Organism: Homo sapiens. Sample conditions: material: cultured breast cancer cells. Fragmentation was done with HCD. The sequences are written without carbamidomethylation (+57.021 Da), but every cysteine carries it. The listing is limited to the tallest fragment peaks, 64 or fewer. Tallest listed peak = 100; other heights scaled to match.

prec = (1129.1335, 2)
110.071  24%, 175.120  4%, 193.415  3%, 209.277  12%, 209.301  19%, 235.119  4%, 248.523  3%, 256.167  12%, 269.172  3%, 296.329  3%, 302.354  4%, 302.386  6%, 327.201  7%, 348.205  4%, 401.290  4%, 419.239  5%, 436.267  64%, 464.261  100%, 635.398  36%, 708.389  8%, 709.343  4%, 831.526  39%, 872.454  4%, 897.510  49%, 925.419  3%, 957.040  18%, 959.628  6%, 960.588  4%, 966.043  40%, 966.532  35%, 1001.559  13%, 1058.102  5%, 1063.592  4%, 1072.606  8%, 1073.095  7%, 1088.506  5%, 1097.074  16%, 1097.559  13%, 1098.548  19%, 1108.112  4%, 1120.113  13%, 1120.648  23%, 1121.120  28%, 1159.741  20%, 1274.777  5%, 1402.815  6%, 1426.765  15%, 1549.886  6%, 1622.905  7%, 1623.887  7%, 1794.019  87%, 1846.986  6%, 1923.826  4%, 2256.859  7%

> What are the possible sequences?
AALAHPFFQDVTKPVPHLRL
Match confidence: secure

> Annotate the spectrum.
110.07 = imm(H); 235.12 = internal HP; 256.17 = b3; 327.20 = b4; 348.21 = internal PHL; 401.29 = y3; 419.24 = internal LAHP; 436.27 = a5; 464.26 = b5; 635.40 = y5; 708.39 = b7; 831.53 = y7; 897.51 = y15++; 957.04 = y16-H2O++; 959.63 = y8; 966.04 = y16++; 1001.56 = y17++; 1058.10 = y18++; 1063.59 = b19++; 1098.55 = b10; 1120.65 = precursor-NH3++; 1159.74 = y10; 1274.78 = y11; 1402.82 = y12; 1426.77 = b13; 1549.89 = y13; 1622.91 = b15; 1794.02 = y15

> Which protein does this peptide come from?
Cyclin-dependent kinase 2 (CDK2, P24941), residues 279 to 298.

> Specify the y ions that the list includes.
y3, y5, y7, y8, y10, y11, y12, y13, y15, y16, y17 and y18.